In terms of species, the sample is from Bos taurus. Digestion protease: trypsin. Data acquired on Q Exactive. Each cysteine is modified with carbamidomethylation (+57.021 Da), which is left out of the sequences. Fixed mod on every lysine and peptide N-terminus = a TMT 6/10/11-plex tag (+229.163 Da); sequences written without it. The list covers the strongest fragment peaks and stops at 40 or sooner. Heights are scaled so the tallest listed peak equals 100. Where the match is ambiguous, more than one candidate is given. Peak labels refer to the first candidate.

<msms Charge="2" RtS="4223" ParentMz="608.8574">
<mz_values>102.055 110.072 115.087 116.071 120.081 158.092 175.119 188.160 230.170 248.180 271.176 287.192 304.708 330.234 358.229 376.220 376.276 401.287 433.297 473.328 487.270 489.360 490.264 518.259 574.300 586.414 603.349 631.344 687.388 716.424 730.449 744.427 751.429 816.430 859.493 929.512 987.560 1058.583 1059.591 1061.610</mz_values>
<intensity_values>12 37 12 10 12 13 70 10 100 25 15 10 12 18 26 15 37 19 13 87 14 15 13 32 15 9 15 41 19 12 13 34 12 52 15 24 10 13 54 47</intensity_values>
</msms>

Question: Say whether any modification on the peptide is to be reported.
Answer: No.

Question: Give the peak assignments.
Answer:
| m/z | ion |
|---|---|
| 175.119 | y1 |
| 401.287 | y3 |
| 730.449 | y6 |
| 859.493 | y7 |
| 358.229 | b1 |
| 487.270 | b2 |
| 574.300 | b3 |
| 687.388 | b4 |
| 816.430 | b5 |
| 929.512 | b6 |
| 158.092 | y1-NH3 |
| 271.176 | y2-NH3 |
| 330.234 | a1 |
| 102.055 | imm. E |
| 230.170 | intact tag |

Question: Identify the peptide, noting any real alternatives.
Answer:
- QESLELIR (prob. 0.99)
Looks chimeric with: GACLLPK/2 at m/z 608.88, with y1 376.276, y2 473.328, b3 518.259, y3 586.414, b4 631.344, b5 744.427